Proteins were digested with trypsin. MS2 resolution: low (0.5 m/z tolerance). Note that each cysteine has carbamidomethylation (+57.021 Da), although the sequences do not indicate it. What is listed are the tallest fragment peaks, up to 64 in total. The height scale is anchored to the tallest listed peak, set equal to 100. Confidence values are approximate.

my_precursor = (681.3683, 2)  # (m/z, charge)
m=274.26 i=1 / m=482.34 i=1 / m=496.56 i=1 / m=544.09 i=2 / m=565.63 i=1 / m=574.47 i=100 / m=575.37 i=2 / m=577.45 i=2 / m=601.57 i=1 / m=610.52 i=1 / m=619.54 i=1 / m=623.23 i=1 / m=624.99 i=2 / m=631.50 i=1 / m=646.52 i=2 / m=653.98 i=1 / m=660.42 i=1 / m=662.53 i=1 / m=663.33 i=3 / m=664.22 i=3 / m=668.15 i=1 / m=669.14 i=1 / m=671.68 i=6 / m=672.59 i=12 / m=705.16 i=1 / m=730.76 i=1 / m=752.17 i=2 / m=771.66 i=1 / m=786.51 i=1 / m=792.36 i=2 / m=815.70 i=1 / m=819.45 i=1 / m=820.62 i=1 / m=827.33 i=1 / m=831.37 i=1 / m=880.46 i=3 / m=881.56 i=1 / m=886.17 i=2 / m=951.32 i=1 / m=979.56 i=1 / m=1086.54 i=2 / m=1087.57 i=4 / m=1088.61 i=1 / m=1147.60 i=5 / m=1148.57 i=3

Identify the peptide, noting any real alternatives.
* ITPAVQEFVTEK	0.99

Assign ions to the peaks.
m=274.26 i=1 unassigned / m=482.34 i=1 unassigned / m=496.56 i=1 unassigned / m=544.09 i=2 unassigned / m=565.63 i=1 unassigned / m=574.47 i=100 y10^2 / m=575.37 i=2 unassigned / m=577.45 i=2 unassigned / m=601.57 i=1 unassigned / m=610.52 i=1 unassigned / m=619.54 i=1 unassigned / m=623.23 i=1 unassigned / m=624.99 i=2 y11^2 / m=631.50 i=1 unassigned / m=646.52 i=2 unassigned / m=653.98 i=1 unassigned / m=660.42 i=1 unassigned / m=662.53 i=1 unassigned / m=663.33 i=3 unassigned / m=664.22 i=3 unassigned / m=668.15 i=1 unassigned / m=669.14 i=1 unassigned / m=671.68 i=6 unassigned / m=672.59 i=12 precursor-H2O^2 / m=705.16 i=1 unassigned / m=730.76 i=1 unassigned / m=752.17 i=2 unassigned / m=771.66 i=1 unassigned / m=786.51 i=1 unassigned / m=792.36 i=2 unassigned / m=815.70 i=1 unassigned / m=819.45 i=1 unassigned / m=820.62 i=1 unassigned / m=827.33 i=1 unassigned / m=831.37 i=1 unassigned / m=880.46 i=3 y7 / m=881.56 i=1 y7 M+1 / m=886.17 i=2 unassigned / m=951.32 i=1 unassigned / m=979.56 i=1 unassigned / m=1086.54 i=2 unassigned / m=1087.57 i=4 unassigned / m=1088.61 i=1 unassigned / m=1147.60 i=5 y10 / m=1148.57 i=3 y10 M+1

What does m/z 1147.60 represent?
The identity of the m/z 1147.60 peak is y10: the last 10 residues (PAVQEFVTEK), charge 1+.

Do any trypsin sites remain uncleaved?
Missed sites: 0.